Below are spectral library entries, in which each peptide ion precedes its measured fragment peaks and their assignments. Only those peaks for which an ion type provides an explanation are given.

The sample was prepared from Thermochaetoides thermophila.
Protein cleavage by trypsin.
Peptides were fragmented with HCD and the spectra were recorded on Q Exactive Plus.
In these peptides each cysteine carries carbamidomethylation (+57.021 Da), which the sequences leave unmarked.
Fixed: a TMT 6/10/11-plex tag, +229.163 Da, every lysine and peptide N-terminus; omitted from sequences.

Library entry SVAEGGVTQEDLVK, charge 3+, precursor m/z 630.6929
101.071 | 0.036 [Imm-Q]
201.123 | 0.040 [VT internal]
212.103 | 0.053 [TQ-H2O internal]
230.114 | 0.213 [TQ internal]
230.170 | 0.197 [whole tag]
258.108 | 0.045 [QE internal]
317.202 | 0.027 [b1]
355.125 | 0.033 [QED-H2O internal]
359.156 | 0.043 [TQE internal]
373.135 | 0.049 [QED internal]
376.276 | 0.856 [y1]
416.272 | 0.077 [b2]
471.778 | 0.033 [y6-H2O^2]
474.185 | 0.069 [TQED internal]
475.344 | 0.677 [y2]
487.309 | 0.122 [b3]
588.429 | 0.284 [y3]
616.351 | 0.173 [b4]
673.374 | 0.141 [b5]
702.399 | 0.051 [a6]
703.457 | 0.330 [y4]
712.384 | 0.043 [b6-H2O]
729.392 | 0.034 [y12-NH3^2]
730.395 | 1.000 [b6]
801.469 | 0.226 [a7]
814.489 | 0.061 [y5-H2O]
829.464 | 0.641 [b7]
832.500 | 0.257 [y5]
912.501 | 0.102 [b8-H2O]
930.510 | 0.195 [b8]
942.547 | 0.028 [y6-H2O]
960.558 | 0.066 [y6]
1058.568 | 0.046 [b9]
1302.635 | 0.068 [b11]
Estimated probability: 0.99

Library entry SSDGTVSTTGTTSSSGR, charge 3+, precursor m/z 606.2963
158.092 | 0.026 [y1-NH3]
159.076 | 0.036 [GT internal]
175.108 | 0.023 [TT-CO internal]
175.119 | 0.043 [y1]
185.092 | 0.089 [TT-H2O internal]
203.103 | 0.022 [TT internal]
232.141 | 0.023 [y2]
302.146 | 0.027 [y3-NH3]
317.202 | 0.025 [b1]
319.173 | 0.045 [y3]
339.168 | 0.038 [y7-H2O^2]
367.675 | 0.037 [y8-H2O^2]
406.205 | 0.102 [y4]
493.237 | 0.225 [y5]
519.262 | 0.157 [b3]
576.283 | 0.234 [b4]
594.285 | 0.269 [y6]
649.336 | 0.163 [a5]
659.320 | 0.422 [b5-H2O]
677.331 | 1.000 [b5]
695.333 | 0.195 [y7]
734.344 | 0.131 [y8-H2O]
748.405 | 0.109 [a6]
752.354 | 0.620 [y8]
758.389 | 0.052 [b6-H2O]
776.400 | 0.349 [b6]
835.387 | 0.106 [y9-H2O]
845.422 | 0.141 [b7-H2O]
853.402 | 0.340 [y9]
863.432 | 0.165 [b7]
936.433 | 0.044 [y10-H2O]
946.469 | 0.078 [b8-H2O]
954.450 | 0.132 [y10]
964.475 | 0.029 [b8]
1023.470 | 0.070 [y11-H2O]
1041.481 | 0.181 [y11]
Estimated probability: 0.99

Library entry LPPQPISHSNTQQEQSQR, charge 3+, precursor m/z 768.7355
110.071 | 0.339 [Imm-H]
175.119 | 0.159 [y1]
225.098 | 0.148 [SH internal]
226.119 | 0.104 [PQ internal]
230.170 | 0.385 [whole tag]
298.176 | 0.102 [PIS internal]
315.259 | 0.247 [a1]
323.172 | 0.240 [PPQ internal]
343.254 | 0.689 [b1]
390.210 | 0.093 [y3]
440.307 | 0.122 [b2]
518.269 | 0.128 [y4]
533.310 | 0.092 [PPQPI internal]
541.321 | 0.070 [b8-H2O^2]
620.340 | 0.078 [PPQPIS internal]
637.424 | 0.116 [a4]
647.312 | 0.100 [y5]
665.419 | 1.000 [b4]
671.809 | 0.107 [y11^2]
715.323 | 0.069 [y12^2]
762.734 | 0.121 [prec-H2O^3]
775.369 | 0.172 [y6]
820.391 | 0.125 [y14^2]
847.562 | 0.082 [a6]
875.557 | 0.170 [b6]
903.430 | 0.149 [y7]
944.578 | 0.080 [b7-H2O]
962.590 | 0.225 [b7]
972.969 | 0.103 [y17-NH3^2]
981.476 | 0.308 [y17^2]
1004.477 | 0.192 [y8]
1101.496 | 0.069 [y9-NH3]
1118.520 | 0.278 [y9]
1205.552 | 0.569 [y10]
1342.612 | 0.166 [y11]
1429.641 | 0.242 [y12]
Estimated probability: 0.99